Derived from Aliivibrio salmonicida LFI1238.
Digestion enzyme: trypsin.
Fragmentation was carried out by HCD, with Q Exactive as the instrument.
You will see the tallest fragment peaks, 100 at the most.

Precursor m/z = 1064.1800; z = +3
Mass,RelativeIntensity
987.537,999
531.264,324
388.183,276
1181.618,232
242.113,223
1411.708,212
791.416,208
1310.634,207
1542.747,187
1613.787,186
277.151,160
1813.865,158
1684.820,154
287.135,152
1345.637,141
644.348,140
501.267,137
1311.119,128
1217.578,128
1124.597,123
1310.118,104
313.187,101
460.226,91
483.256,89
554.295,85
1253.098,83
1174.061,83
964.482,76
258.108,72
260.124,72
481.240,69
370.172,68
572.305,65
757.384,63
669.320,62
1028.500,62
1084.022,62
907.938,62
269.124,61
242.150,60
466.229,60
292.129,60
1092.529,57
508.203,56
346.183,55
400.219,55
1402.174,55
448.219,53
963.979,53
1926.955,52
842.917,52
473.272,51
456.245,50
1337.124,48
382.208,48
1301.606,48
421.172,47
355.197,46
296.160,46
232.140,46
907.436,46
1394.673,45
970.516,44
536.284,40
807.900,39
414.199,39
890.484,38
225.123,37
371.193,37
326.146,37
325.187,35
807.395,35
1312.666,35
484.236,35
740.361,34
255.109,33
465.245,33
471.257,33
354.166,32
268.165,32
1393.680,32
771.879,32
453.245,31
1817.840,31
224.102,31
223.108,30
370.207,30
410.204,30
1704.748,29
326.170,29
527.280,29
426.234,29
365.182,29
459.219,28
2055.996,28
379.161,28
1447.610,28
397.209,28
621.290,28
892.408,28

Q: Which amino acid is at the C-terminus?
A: Arginine (R).

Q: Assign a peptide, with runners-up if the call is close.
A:
1. TSAQLANASYQEIEAAMTEGHPVFIANNGR (firm, 99%)

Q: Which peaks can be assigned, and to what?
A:
mz,ion
232.140,y2
242.113,b3-H2O
242.150,QL internal
258.108,QE internal
260.124,b3
269.124,SAQ-H2O internal
287.135,SAQ internal
292.129,YQ internal
313.187,AQL internal
346.183,y3
370.172,b4-H2O
370.207,LANA internal
371.193,QEI internal
379.161,SYQ internal
388.183,b4
400.219,SAQL internal
421.172,YQE internal
460.226,y4
473.272,a5
483.256,b5-H2O
484.236,b5-NH3
501.267,b5
508.203,SYQE internal
531.264,y5
554.295,b6-H2O
572.305,b6
644.348,y6
669.320,b7-NH3
740.361,b8-NH3
757.384,b8
771.879,y14²⁺
791.416,y7
807.395,y15²⁺
807.900,y15²⁺ M+1
842.917,y16²⁺
890.484,y8
907.436,y17²⁺
907.938,y17²⁺ M+1
963.979,y18²⁺
964.482,y18²⁺ M+1
970.516,y9-NH3
987.537,y9
1028.500,y19²⁺
1084.022,y20-NH3²⁺
1092.529,y20²⁺
1124.597,y10
1174.061,y21²⁺
1181.618,y11
1217.578,y22²⁺
1253.098,y23²⁺
1301.606,y24-NH3²⁺
1310.118,y24²⁺
1337.124,y25-NH3²⁺
1345.637,y25²⁺
1394.673,y13-NH3
1402.174,y26²⁺
1411.708,y13
1542.747,y14
1613.787,y15
1684.820,y16
1813.865,y17
1926.955,y18
2055.996,y19

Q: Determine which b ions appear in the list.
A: b3, b4, b5, b6 and b8.